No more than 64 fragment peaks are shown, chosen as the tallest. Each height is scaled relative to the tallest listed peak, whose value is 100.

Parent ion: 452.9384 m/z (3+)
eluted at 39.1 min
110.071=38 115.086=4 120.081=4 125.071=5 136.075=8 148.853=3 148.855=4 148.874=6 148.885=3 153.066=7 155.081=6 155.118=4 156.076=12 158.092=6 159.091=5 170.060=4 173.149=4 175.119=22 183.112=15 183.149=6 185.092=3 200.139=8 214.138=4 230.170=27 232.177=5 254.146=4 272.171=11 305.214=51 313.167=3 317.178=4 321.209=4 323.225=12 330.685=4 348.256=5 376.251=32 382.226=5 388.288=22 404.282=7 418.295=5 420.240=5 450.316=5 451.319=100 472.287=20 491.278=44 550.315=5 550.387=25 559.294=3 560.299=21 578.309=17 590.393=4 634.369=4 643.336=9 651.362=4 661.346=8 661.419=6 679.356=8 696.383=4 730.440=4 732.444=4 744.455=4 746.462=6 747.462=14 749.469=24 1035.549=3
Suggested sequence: (+304.21)-ADSTQVK(+304.21), 99%
Theoretical neutral mass: 1355.7906 Da
Cleavages seen: 6 of 6
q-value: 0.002
Protein match: Cation-independent mannose-6-phosphate receptor (Igf2r, Q07113)
Location: 382-388
Precursor neutral mass: 1355.793 Da
Explained peaks: 451.319: y1, 550.387: y2, 376.251: b1, 491.278: b2, 578.309: b3, 679.356: b4, 661.419: y3-NH3, 560.299: b3-H2O, 661.346: b4-H2O, 348.256: a1, 550.315: a3, 651.362: a4, 305.214: whole tag

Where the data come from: The sample analysed here came from Mus musculus. Conditions of this sample: material: chondrocytes; extract: total protein (unenriched); fraction: 01. The digesting enzyme was trypsin. MS used: Orbitrap Fusion Lumos.